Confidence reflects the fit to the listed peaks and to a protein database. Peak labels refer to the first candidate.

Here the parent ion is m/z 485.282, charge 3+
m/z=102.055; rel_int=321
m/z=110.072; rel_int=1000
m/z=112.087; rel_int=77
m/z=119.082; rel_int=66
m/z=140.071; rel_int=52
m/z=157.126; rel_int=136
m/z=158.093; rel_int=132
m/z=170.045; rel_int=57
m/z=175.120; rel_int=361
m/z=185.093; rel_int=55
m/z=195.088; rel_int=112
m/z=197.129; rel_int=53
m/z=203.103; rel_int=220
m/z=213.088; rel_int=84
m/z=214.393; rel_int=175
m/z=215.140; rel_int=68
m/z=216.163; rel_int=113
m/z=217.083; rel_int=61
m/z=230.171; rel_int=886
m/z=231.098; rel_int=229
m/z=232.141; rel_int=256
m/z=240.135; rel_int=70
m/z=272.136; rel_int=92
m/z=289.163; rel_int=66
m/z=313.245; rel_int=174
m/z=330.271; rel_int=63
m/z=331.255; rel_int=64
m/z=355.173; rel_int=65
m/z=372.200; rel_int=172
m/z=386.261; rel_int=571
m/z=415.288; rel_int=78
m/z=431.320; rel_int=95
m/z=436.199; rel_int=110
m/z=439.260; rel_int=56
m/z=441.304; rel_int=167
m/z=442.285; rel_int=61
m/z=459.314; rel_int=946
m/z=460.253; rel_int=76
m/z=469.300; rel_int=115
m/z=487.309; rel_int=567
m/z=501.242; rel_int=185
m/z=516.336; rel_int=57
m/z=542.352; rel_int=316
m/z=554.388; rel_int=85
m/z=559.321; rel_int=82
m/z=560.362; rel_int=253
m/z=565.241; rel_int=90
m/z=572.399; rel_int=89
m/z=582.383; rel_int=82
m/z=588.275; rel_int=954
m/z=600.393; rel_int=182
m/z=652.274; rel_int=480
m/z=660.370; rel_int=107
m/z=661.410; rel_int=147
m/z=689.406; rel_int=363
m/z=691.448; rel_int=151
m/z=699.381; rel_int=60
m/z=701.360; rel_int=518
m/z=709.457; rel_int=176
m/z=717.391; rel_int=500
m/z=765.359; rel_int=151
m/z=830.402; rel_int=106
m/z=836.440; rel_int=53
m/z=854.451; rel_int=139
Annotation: 175.12 is y1 | 232.14 is y2 | 460.25 is y4 | 559.32 is y5 | 660.37 is y6 | 717.39 is y7 | 854.45 is y8 | 487.31 is b2 | 600.39 is b3 | 158.09 is y1-NH3 | 699.38 is y7-H2O | 836.44 is y8-H2O | 469.30 is b2-H2O | 582.38 is b3-H2O | 439.26 is b6-H2O++ | 102.06 is a1 | 459.31 is a2 | 572.40 is a3 | 110.07 is imm H | 112.09 is imm R-NH3 | 230.17 is tag ion
Assignment: EK[TMT6plex]LHGTVVEGR 0.99
Modifications: a TMT 6/10/11-plex tag on K2
Elemental formula: C60[13C]4H109N18[15N]O19
Theoretical neutral mass: 1452.8252 Da
Explained intensity: 45%
Bond coverage: 8 of 10
Observed mass: 1452.824 Da

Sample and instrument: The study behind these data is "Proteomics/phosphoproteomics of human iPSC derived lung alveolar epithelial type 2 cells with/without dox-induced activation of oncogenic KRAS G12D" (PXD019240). Species: Homo sapiens. Sample conditions: strain: iPSC line with NKX2-1 GFP and SFTPC tdTomato reporters; material: iPSC-derived alveolar epithelial type 2 cells; genotype: doxycycline-inducible KRAS G12D in AAVS1; extract: whole proteome; tmt mix: doxycycline vs vehicle. Enzyme: trypsin. The mass spectrometer was Q Exactive HF-X. The software merged each recognised isotope cluster into one peak at charge 1.